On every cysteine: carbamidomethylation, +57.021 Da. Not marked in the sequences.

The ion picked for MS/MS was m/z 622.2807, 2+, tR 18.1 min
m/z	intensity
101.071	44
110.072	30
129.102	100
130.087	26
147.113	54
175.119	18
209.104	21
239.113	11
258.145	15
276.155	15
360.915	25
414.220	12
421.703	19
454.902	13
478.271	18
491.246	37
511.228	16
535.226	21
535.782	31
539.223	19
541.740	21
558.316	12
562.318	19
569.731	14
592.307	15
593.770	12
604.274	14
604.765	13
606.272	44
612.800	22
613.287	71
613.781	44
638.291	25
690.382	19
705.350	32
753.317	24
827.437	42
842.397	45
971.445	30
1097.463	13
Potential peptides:
- GSQEHVDSQEK (prob. 99%)
Chemical formula: C49H78N16O22 | Intensity explained: 58% | Backbone bonds with an ion: 8 of 10 | Order not fixed by the main ion series: S2-Q3, S8-Q9
Peak annotations: {"y1-H2O": 129.10, "y1": 147.11, "y7": 842.40, "y5": 606.27, "Q immonium": 101.07, "y4": 491.25, "y6": 705.35, "H immonium": 110.07, "y8": 971.45, "y1-NH3": 130.09, "b6": 638.29, "b7": 753.32, "y9-NH3^2": 541.74, "b5": 539.22, "y7^2": 421.70, "a5": 511.23, "y2-H2O": 258.15, "y2": 276.16, "b10": 1097.46, "y10^2": 593.77}

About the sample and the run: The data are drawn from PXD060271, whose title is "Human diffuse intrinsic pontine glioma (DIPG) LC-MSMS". Species of origin: Homo sapiens. enzyme=trypsin. Note that the data were acquired on Q Exactive HF with HCD fragmentation.